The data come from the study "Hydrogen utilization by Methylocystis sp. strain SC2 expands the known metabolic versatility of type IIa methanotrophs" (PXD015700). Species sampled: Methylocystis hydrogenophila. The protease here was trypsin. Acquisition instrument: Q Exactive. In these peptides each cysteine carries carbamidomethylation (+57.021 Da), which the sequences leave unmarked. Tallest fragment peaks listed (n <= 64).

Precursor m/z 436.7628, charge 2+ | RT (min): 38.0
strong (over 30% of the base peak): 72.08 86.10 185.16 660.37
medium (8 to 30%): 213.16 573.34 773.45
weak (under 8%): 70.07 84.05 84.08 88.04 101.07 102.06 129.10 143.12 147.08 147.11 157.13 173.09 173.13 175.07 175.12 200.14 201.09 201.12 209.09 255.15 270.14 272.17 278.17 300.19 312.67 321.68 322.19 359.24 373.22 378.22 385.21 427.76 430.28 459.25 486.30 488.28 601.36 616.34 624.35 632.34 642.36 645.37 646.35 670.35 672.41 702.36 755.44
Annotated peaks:
175.12  y1
272.17  y2
373.22  y3
486.30  y4
573.34  y5
660.37  y6
773.45  y7
213.16  b2
300.19  b3
255.15  y2-NH3
278.17  y5-H2O²⁺
642.36  y6-H2O
321.68  y6-H2O²⁺
755.44  y7-H2O
378.22  y7-H2O²⁺
185.16  a2
427.76  prec-H2O²⁺
147.08  SS-CO internal
173.13  LS-CO internal
175.07  SS internal
201.12  LS internal
70.07  Imm-P
72.08  Imm-V
86.10  Imm-L/I
Suggested sequence: VLSSLTPR (prob. 99%)
Chemical formula: C38H69N11O12 | Matched intensity: 86% | Cleavages seen: 7 of 7 | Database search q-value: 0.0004 | Protein match: RNA polymerase sigma factor RpoD (rpoD, A0ABX6EFQ5) | Observed mass: 871.511 Da | Order not fixed by the main ion series: none
Apparently also in the isolation window: AEALEAIR [z=2] - b2 201.09, y3 359.24, y4 488.28, y5 601.36, y6 672.41